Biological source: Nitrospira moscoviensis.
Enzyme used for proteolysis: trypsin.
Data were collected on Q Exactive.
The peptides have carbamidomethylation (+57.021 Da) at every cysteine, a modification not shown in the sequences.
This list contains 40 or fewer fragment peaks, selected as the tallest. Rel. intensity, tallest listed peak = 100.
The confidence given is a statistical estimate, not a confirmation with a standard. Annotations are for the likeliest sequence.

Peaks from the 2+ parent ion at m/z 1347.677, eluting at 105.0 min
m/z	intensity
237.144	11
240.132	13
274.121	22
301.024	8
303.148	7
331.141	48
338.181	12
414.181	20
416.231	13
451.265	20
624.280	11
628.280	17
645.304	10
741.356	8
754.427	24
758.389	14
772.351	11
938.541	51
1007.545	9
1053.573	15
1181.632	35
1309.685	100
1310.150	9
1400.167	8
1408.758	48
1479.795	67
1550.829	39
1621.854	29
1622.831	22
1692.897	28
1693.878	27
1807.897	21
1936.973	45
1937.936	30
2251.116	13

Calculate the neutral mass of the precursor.
Taking the proton mass 1.00728 off the m/z and then multiplying by 2 gives 2693.339 Da.

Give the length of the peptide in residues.
It contains 27 residues.

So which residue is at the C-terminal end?
Arginine, symbol R.

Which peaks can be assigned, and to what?
y2	338.18
y3	451.27
y6	754.43
y8	938.54
y9	1053.57
y11	1181.63
y13	1309.69
y14	1408.76
y15	1479.80
y16	1550.83
y17	1621.85
y18	1692.90
y20	1936.97
y23	2251.12
b2	274.12
b3	331.14
b7	758.39
b7-NH3	741.36
a3	303.15

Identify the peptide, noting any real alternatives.
ICGITNVEDAAAAVGAGADALGFVLYR
Match confidence: 99%
Alternative assignments: none in contention

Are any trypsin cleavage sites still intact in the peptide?
No missed cleavages.

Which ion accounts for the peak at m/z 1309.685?
The peak at m/z 1309.685 comes from y13, that is, the last 13 residues (GAGADALGFVLYR), charge 1+.